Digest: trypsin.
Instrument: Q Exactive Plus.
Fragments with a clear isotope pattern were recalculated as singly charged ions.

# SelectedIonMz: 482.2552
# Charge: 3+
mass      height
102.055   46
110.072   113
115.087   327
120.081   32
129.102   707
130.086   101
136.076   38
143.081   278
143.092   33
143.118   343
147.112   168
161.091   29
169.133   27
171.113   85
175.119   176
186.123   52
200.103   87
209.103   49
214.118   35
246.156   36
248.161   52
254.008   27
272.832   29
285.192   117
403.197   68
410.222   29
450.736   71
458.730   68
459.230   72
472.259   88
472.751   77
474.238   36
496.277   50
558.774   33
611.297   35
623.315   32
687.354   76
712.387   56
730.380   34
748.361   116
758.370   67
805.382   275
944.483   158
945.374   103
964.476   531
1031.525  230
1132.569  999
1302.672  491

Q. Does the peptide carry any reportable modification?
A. Nope.

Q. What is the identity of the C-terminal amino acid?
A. K = lysine.

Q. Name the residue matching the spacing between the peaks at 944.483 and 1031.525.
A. The difference is 87.042, which corresponds to serine (S), residue mass 87.032.

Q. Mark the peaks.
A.
* 115.087 = a2
* 129.102 = y1-H2O
* 130.086 = y1-NH3
* 143.081 = b2
* 143.118 = internal GI-CO
* 147.112 = y1
* 171.113 = internal GI
* 200.103 = b3
* 472.751 = y9++
* 687.354 = y14++
* 944.483 = y9
* 1031.525 = y10
* 1132.569 = y11
* 1302.672 = y13

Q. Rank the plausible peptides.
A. AAGITSGSARPNSQK, probability 0.99

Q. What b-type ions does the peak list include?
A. b2 and b3.